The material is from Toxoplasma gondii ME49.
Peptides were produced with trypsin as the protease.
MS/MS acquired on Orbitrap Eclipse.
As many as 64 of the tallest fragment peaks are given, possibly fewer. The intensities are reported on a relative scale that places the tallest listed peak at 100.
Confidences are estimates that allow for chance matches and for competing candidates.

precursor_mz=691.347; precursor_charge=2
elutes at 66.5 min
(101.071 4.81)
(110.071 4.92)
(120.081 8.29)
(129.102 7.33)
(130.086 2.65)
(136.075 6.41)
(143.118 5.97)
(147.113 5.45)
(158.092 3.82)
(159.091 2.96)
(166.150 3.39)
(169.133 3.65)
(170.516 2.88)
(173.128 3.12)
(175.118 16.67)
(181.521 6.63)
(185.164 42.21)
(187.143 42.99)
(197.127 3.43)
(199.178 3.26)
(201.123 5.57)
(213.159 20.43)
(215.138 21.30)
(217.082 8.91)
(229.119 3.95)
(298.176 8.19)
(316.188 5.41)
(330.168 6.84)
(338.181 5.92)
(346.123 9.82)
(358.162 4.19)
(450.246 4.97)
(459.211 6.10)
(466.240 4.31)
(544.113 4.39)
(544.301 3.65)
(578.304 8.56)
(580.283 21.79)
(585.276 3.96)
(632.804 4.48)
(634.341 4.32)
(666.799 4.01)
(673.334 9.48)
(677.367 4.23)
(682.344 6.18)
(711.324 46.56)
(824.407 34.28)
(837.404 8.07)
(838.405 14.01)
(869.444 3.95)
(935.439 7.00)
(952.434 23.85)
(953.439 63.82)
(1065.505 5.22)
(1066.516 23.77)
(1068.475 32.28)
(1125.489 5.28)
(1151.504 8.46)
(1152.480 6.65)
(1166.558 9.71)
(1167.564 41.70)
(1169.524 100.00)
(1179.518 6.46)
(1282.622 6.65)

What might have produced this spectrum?
VLTDELMNQYR (0.90)

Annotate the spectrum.
101.071 immonium Q, 136.075 immonium Y, 158.092 y1-NH3, 175.118 y1, 185.164 a2, 187.143 LT-CO internal, 197.127 LT-H2O internal, 213.159 b2, 215.138 LT internal, 217.082 TD internal, 330.168 LTD internal, 338.181 y2, 346.123 TDE internal, 358.162 DEL internal, 459.211 LTDE internal, 466.240 y3, 580.283 y4, 632.804 y10-H2O++, 711.324 y5, 824.407 y6, 935.439 y7-H2O, 1068.475 y8, 1151.504 y9-H2O, 1169.524 y9

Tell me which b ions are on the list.
b2.

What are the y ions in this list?
y1, y2, y3, y4, y5, y6, y8 and y9.

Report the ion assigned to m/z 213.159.
The annotation at m/z 213.159 is b2, which stands for the first 2 residues (VL), charge 1+.